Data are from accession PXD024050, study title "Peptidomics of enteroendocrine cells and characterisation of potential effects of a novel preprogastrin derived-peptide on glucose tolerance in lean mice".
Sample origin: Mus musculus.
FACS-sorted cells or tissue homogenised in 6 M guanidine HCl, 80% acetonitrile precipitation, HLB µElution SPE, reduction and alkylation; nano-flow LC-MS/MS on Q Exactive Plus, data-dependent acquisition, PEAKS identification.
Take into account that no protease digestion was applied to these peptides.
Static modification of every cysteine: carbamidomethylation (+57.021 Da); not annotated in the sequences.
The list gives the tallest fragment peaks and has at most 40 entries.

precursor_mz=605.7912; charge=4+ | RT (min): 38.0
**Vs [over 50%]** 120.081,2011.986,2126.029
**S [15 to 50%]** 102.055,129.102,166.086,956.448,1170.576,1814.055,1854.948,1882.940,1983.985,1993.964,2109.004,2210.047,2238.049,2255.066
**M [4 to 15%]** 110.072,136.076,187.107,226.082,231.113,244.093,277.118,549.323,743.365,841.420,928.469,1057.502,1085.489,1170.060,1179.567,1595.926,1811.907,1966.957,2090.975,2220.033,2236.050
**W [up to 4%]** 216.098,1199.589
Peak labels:
mz,ion
102.055,imm E
120.081,imm F
136.076,imm Y
166.086,y1
216.098,int(TN)
226.082,int(EN-H2O)
244.093,int(EN)
277.118,y2-H2O
841.420,b6
956.448,b7
1057.502,a8
1085.489,b8
1811.907,b14
1854.948,a15
1882.940,b15
1983.985,a16
1993.964,b16-H2O
2011.986,b16
2109.004,b17-NH3
2126.029,b17
2238.049,b18-NH3
2255.066,b18
Peptide candidates:
- YRTKYEDEINKRTNAENEF	secure, 99%
Mods: none; Monoisotopic mass: 2419.1404 Da; Explained intensity: 76%; Protein: Keratin, type II cytoskeletal 1 (Krt1, P04104); Residues: 274-292; Precursor neutral mass: 2419.136 Da